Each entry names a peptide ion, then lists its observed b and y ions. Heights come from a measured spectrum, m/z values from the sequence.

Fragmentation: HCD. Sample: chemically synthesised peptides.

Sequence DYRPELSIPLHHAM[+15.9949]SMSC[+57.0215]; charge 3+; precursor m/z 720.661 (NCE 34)
179.048	100% = y1
266.081	52% = y2
431.209	4% = b7^2
435.199	9% = b3
729.878	10% = b12^2
765.397	17% = b13^2
774.378	9% = b6
838.914	8% = b14^2
839.284	1% = y7
861.410	25% = b7
882.430	8% = b15^2
974.494	21% = b8
1184.631	9% = b10
1186.480	4% = y10
1321.690	13% = b11

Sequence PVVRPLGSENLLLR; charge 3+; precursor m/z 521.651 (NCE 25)
175.119	4% = y1
197.128	19% = b2
226.653	1% = b4^2
257.689	1% = y4^2
288.203	6% = y2
296.197	1% = b3
314.711	1% = y5^2
331.721	3% = b6^2
360.232	2% = b7^2
379.232	1% = y6^2
401.287	16% = y3
403.748	4% = b8^2
422.748	1% = y7^2
452.298	1% = b4
468.269	13% = b9^2
514.371	8% = y4
525.291	17% = b10^2
556.327	1% = y10^2
581.833	8% = b11^2
628.414	12% = y5
638.375	2% = b12^2
662.435	1% = b6
683.912	100% = y12^2
719.456	3% = b7
733.446	41% = y13^2
757.457	2% = y6
806.488	2% = b8
901.510	2% = y8
935.531	3% = b9
1049.574	3% = b10

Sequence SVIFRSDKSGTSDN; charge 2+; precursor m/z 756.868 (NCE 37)
133.061	54% = y1
187.108	100% = b2
248.088	30% = y2
300.192	28% = b3
335.120	16% = y3
436.167	2% = y4
447.260	2% = b4
493.189	3% = y5
510.777	10% = b9^2
539.288	12% = b10^2
580.221	4% = y6
589.812	2% = b11^2
603.361	26% = b5
607.276	3% = y11^2
633.328	3% = b12^2
663.818	9% = y12^2
690.393	6% = b6
690.841	31% = b13^2
708.316	6% = y7
713.352	3% = y13^2
805.420	80% = b7
910.375	5% = y9
933.515	52% = b8
1020.547	14% = b9
1066.476	5% = y10
1077.569	21% = b10
1213.544	13% = y11
1265.648	3% = b12
1326.628	13% = y12
1380.675	4% = b13

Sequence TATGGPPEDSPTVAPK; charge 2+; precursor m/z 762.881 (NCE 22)
147.113	4% = y1
173.092	8% = b2
244.166	29% = y2
274.140	9% = b3
315.203	30% = y3
331.161	5% = b4
388.183	16% = b5
569.293	100% = y11^2
597.804	13% = y12^2
612.372	3% = y6
626.314	11% = y13^2
676.838	51% = y14^2
699.404	7% = y7
711.331	4% = b8
712.357	5% = y15^2
814.430	5% = y8
826.358	8% = b9
1040.526	16% = y10
1137.579	29% = y11
1194.600	13% = y12
1210.559	7% = b13
1251.622	7% = y13
1281.596	11% = b14

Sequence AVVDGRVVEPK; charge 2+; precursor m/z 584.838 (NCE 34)
147.113	12% = y1
171.113	25% = b2
244.166	87% = y2
270.181	2% = b3
373.208	2% = y3
385.208	1% = b4
392.737	10% = y7^2
450.251	2% = y8^2
472.277	1% = y4
499.785	13% = y9^2
549.319	5% = y10^2
571.345	1% = y5
598.331	6% = b6
697.399	6% = b7
784.468	17% = y7
796.468	15% = b8
899.495	28% = y8
925.510	100% = b9
998.563	44% = y9
1097.631	2% = y10

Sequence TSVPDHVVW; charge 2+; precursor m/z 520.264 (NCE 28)
189.087	41% = b2
205.097	39% = y1
288.155	6% = b3
304.166	9% = y2
319.151	1% = b6^2
368.685	6% = b7^2
376.690	12% = y6^2
385.208	1% = b4
418.219	2% = b8^2
426.224	12% = y7^2
469.740	1% = y8^2
540.293	5% = y4
637.294	4% = b6
655.320	2% = y5
736.362	12% = b7
752.373	100% = y6
835.431	26% = b8
851.441	22% = y7
938.473	4% = y8

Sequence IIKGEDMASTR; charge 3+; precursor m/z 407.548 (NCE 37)
175.119	54% = y1
227.175	7% = b2
276.167	18% = y2
328.684	1% = b6^2
355.270	1% = b3
363.199	87% = y3
412.292	2% = b4
434.236	100% = y4
497.735	11% = y9^2
541.334	4% = b5
565.276	33% = y5
656.361	12% = b6
680.303	12% = y6
787.402	1% = b7
809.346	7% = y7
866.367	53% = y8
994.462	2% = y9